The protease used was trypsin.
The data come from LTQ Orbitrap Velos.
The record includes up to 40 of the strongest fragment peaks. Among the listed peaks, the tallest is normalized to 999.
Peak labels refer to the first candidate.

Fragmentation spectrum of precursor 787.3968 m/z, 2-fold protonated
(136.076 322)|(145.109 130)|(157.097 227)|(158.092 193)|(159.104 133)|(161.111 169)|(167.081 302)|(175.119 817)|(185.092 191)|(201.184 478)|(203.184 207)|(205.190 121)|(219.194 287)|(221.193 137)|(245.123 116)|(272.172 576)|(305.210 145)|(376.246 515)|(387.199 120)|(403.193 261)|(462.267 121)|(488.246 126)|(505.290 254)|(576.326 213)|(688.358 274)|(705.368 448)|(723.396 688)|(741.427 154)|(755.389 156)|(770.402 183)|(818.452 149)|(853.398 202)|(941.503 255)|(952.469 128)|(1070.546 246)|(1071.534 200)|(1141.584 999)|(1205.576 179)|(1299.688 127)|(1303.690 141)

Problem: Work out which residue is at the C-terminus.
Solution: Arginine, i.e. R.

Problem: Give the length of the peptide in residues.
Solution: 11 amino acid residues.

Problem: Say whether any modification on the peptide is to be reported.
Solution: Yes. On the peptide: an iTRAQ 8-plex tag on the N-terminus, oxidation on M6 and oxidation on M7.

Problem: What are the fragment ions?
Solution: {"175.119": "y1+ +R", "462.267": "y4+ +LSS", "376.246": "b1+ +(+304.21)-A", "505.290": "b2+ +E", "576.326": "b3+ +A", "705.368": "b4+ +E", "818.452": "b5+ +L", "158.092": "y1-NH3+", "245.123": "y2-NH3+", "755.389": "precursor-CH4SO++", "305.210": "intact tag"}

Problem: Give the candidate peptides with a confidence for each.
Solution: (+304.21)-AEAELM(+15.99)M(+15.99)LSSR, almost certain